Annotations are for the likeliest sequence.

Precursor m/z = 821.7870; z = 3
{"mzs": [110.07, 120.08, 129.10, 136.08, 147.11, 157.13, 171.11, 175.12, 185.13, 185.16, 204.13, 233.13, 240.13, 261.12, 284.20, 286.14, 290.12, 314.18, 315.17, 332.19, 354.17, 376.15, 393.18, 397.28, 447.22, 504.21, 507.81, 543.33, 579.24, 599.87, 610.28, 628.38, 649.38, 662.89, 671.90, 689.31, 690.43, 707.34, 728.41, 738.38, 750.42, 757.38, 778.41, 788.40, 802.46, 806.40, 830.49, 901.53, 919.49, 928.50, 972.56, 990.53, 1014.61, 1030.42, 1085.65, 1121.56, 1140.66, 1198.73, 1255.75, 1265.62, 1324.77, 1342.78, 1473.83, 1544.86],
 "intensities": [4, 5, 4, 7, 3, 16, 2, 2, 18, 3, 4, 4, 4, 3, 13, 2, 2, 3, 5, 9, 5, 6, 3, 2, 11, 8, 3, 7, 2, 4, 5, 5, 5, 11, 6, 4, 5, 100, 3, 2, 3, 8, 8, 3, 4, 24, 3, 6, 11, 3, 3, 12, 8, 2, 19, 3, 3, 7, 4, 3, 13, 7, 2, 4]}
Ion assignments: 707.34 is y6, 806.40 is y7, 1085.65 is b11, 185.13 is b2, 157.13 is a2, 1324.77 is b14-H2O, 284.20 is b3, 990.53 is y9, 919.49 is y8, 447.22 is y4, 662.89 is b14-H2O²⁺, 332.19 is y3, 504.21 is internal PYDQ, 1014.61 is b10, 1342.78 is b14, 136.08 is imm. Y, 1198.73 is b12, 543.33 is b11²⁺, 901.53 is b9, 376.15 is internal PYD, 671.90 is b14²⁺, 354.17 is y6²⁺, 628.38 is b13²⁺, 690.43 is b7, 610.28 is y5, 315.17 is y3-NH3, 129.10 is y1-H2O, 599.87 is b12²⁺, 233.13 is internal PY-CO, 1255.75 is b13, 204.13 is y2, 1544.86 is b16, 110.07 is imm. H, 1265.62 is y12, 314.18 is y3-H2O, 147.11 is y1, 507.81 is b10²⁺, 261.12 is internal PY, 1121.56 is y10, 788.40 is y7-H2O, 728.41 is b15-H2O²⁺, 171.11 is internal IG, 1473.83 is b15, 397.28 is b4, 290.12 is internal SMA
Candidates:
* AIVIGVHPNIALGSMALVPYDQGK (near certain)
PTMs: none
Intensity explained: 85%
Bond coverage: 19 of 23
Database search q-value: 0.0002
Cleavage: one end was not made by the enzyme
Order not shown by the fragments: A1-I2, G5-H7, P8-N9

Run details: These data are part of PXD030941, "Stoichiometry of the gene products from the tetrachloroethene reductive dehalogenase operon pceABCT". Species of origin: Dehalobacter restrictus. Cell-free extracts and soluble and membrane fractions from cultures grown on H2 with tetrachloroethene were analysed by discovery shotgun proteomics. These runs guided peptide selection for a targeted, heavy-peptide quantification. Cleavage enzyme: trypsin. Peptides were fragmented with HCD and the spectra were recorded on Orbitrap Exploris 480.